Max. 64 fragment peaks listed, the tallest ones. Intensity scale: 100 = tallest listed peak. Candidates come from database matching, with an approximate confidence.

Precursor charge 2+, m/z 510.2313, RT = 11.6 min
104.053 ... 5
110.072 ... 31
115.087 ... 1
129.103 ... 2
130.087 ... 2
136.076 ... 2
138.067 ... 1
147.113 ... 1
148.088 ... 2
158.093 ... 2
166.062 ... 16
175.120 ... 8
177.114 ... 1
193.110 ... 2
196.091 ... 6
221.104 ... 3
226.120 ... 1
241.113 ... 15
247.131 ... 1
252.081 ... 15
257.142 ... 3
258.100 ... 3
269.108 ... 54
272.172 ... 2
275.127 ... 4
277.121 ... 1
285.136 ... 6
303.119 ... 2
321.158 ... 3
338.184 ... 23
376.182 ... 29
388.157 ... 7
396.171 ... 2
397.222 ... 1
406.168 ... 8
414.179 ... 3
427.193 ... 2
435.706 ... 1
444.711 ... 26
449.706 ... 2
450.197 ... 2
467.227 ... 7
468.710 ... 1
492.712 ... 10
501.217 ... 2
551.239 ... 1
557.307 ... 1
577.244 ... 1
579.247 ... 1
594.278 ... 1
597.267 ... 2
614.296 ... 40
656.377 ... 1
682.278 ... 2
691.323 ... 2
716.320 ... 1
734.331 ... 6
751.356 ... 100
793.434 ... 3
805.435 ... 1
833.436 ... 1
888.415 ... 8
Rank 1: MHHFEYR - very high
Calculated mass: 1018.4443 Da | Error: +3.7 ppm | Share of listed intensity explained: 81% | Backbone bonds with an ion: 6 of 6 | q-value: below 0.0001 | From protein: Diaminopimelate decarboxylase (lysA, A0A4P6HKB5) | Residues: 1-7 | Neutral mass: 1018.448 Da
Peak assignments:
104.053 ... 5 (immonium M)
110.072 ... 31 (immonium H)
115.087 ... 1 (?)
129.103 ... 2 (?)
130.087 ... 2 (?)
136.076 ... 2 (immonium Y)
138.067 ... 1 (?)
147.113 ... 1 (?)
148.088 ... 2 (?)
158.093 ... 2 (y1-NH3)
166.062 ... 16 (?)
175.120 ... 8 (y1)
177.114 ... 1 (?)
193.110 ... 2 (?)
196.091 ... 6 (?)
221.104 ... 3 (?)
226.120 ... 1 (?)
241.113 ... 15 (a2)
247.131 ... 1 (internal HH-CO)
252.081 ... 15 (?)
257.142 ... 3 (internal HF-CO)
258.100 ... 3 (?)
269.108 ... 54 (b2)
272.172 ... 2 (?)
275.127 ... 4 (internal HH)
277.121 ... 1 (b4++)
285.136 ... 6 (internal HF)
303.119 ... 2 (?)
321.158 ... 3 (y2-NH3)
338.184 ... 23 (y2)
376.182 ... 29 (y5++)
388.157 ... 7 (b3-H2O)
396.171 ... 2 (internal HFE-H2O)
397.222 ... 1 (?)
406.168 ... 8 (b3)
414.179 ... 3 (internal HFE)
427.193 ... 2 (?)
435.706 ... 1 (y6-H2O++)
444.711 ... 26 (y6++)
449.706 ... 2 (?)
450.197 ... 2 (y3-NH3)
467.227 ... 7 (y3)
468.710 ... 1 (?)
492.712 ... 10 (?)
501.217 ... 2 (?)
551.239 ... 1 (internal HHFE)
557.307 ... 1 (?)
577.244 ... 1 (internal HFEY)
579.247 ... 1 (?)
594.278 ... 1 (?)
597.267 ... 2 (y4-NH3)
614.296 ... 40 (y4)
656.377 ... 1 (?)
682.278 ... 2 (b5)
691.323 ... 2 (?)
716.320 ... 1 (?)
734.331 ... 6 (y5-NH3)
751.356 ... 100 (y5)
793.434 ... 3 (?)
805.435 ... 1 (?)
833.436 ... 1 (?)
888.415 ... 8 (y6)

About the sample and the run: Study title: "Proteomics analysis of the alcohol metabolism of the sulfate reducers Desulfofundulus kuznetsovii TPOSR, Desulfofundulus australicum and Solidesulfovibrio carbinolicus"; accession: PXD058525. Sample details: material: cells; genotype: wild type; treatment: electron donor: methanol; dose: 20 mM; medium: sulfate basal medium with cobalt and vitamin B12; time: mid-exponential phase. Protein cleavage by trypsin. Acquisition details: instrument Orbitrap Exploris 480, fragmentation HCD.